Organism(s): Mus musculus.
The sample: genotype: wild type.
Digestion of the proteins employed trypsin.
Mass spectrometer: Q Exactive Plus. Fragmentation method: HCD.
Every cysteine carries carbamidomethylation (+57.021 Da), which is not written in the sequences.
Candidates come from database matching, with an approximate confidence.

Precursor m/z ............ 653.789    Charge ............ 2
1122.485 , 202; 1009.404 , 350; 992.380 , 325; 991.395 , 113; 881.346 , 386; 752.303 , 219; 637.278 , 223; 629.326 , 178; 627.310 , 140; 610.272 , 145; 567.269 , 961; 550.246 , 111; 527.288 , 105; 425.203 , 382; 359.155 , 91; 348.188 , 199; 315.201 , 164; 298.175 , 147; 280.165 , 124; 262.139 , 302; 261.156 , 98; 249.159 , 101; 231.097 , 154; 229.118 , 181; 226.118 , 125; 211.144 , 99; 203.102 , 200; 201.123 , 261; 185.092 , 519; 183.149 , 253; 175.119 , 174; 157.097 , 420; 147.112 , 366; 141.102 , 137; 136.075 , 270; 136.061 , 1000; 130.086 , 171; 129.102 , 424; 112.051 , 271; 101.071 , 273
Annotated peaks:
- y1, 147.11
- y2, 261.16
- y3, 348.19
- y5, 550.25
- y6, 637.28
- y7, 752.30
- y8, 881.35
- y9, 1009.40
- y10, 1122.49
- y11²⁺, 610.27
- b2, 185.09
- b3, 298.18
- y1-H2O, 129.10
- y1-NH3, 130.09
- y9-H2O, 991.40
- y9-NH3, 992.38
- b3-H2O, 280.17
- a2, 157.10
- Imm-Q, 101.07
Top candidate: SPIQEN(+0.98)SSDSNK [very strong, 99%]
PTMs: deamidation on N6
Elemental formula: C51H83N15O25
Monoisotopic mass: 1305.5685 Da
Explained intensity: 46%
Cleavages seen: 10 of 11
Measured neutral mass: 1305.563 Da
Order not shown by the fragments: S8-D9